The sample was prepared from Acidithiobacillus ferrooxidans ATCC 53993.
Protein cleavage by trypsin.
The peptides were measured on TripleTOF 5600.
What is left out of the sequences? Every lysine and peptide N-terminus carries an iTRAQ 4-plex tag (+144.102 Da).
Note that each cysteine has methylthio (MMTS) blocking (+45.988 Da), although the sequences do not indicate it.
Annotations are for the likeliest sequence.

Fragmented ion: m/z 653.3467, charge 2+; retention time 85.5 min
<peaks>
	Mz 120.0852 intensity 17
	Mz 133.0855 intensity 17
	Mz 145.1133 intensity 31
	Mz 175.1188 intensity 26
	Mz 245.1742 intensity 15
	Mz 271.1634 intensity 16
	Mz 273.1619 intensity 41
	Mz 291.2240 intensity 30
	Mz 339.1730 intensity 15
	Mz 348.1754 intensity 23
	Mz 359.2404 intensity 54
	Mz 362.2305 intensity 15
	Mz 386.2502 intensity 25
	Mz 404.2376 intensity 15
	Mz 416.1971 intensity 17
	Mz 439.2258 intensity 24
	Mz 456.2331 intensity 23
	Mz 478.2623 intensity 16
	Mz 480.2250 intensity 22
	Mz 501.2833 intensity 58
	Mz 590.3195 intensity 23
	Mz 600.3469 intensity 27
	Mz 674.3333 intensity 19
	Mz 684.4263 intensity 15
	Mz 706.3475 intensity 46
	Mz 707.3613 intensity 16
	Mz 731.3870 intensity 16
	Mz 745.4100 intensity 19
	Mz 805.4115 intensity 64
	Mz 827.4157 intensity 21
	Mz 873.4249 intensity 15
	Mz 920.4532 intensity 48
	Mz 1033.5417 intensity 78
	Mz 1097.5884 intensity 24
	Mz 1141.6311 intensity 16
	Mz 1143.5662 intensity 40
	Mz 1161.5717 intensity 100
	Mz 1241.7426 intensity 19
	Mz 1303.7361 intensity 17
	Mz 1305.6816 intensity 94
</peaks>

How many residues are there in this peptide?
Peptide length = 10 residues.

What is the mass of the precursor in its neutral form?
With 1.00728 as the proton mass, (m/z − 1.00728) × 2 = 1304.679 Da.

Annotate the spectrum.
mz,ion
175.1188,y(1)+
359.2404,y(3)+
706.3475,y(6)+
805.4115,y(7)+
920.4532,y(8)+
1033.5417,y(9)+
386.2502,b(2)+
501.2833,b(3)+
600.3469,b(4)+
731.3870,b(5)+
245.1742,a(1)+

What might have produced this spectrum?
QIDVMTDALR, confident

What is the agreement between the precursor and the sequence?
The error is -7.0 ppm relative to the theoretical m/z of 653.3513.

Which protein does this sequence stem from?
RNA polymerase sigma factor RpoD (rpoD, A0A2W1KEA3), residues 276 to 285.